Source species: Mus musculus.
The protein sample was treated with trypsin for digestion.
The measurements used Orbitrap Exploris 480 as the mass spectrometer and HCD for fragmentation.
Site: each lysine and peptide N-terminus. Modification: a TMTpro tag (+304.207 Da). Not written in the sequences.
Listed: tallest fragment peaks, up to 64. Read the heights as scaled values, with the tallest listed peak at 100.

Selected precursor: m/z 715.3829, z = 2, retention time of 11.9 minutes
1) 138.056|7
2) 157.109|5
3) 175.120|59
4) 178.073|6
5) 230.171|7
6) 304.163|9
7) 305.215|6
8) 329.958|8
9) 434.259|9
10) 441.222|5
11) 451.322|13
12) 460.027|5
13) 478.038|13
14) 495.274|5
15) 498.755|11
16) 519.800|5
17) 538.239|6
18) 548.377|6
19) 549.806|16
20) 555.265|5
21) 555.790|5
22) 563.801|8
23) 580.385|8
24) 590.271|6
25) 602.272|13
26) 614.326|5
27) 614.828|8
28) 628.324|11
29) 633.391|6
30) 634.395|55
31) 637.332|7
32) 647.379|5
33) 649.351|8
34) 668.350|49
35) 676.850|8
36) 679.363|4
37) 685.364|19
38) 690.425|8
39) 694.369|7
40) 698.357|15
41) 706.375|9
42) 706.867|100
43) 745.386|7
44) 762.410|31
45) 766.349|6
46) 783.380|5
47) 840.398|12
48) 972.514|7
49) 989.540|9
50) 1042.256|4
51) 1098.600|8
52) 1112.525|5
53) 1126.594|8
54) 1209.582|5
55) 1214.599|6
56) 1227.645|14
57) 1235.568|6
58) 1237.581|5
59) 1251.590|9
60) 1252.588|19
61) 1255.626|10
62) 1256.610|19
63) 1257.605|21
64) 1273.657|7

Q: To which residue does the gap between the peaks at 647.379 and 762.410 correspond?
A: Peak-to-peak difference 115.031; matches aspartate (D), residue mass 115.027.

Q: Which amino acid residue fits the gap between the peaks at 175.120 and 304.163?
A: Observed difference: 129.043. Matching residue: glutamate (E). Residue mass: 129.043.

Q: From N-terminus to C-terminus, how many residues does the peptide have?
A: It contains 9 residues.

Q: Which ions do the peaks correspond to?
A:
p-NH3^2+	706.867
y1	175.120
y5	668.350
b4	762.410
y7	840.398
y8^2+	498.755
b8^2+	628.324
b6	989.540
p-H2O^2+	706.375
y2	304.163
b1	434.259
b7^2+	563.801
a7	1098.600
b7	1126.594
b4-NH3	745.386
b6-NH3	972.514
y6-NH3	766.349
cleaved tag	305.215
y4-NH3	538.239
y3	441.222
b6^2+	495.274
y6	783.380
b3	647.379
y4	555.265
y1-H2O	157.109

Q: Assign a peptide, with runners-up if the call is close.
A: ERGDINHER, very high, 99%

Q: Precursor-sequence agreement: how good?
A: The error is +8.3 ppm, given a calculated m/z of 715.3770.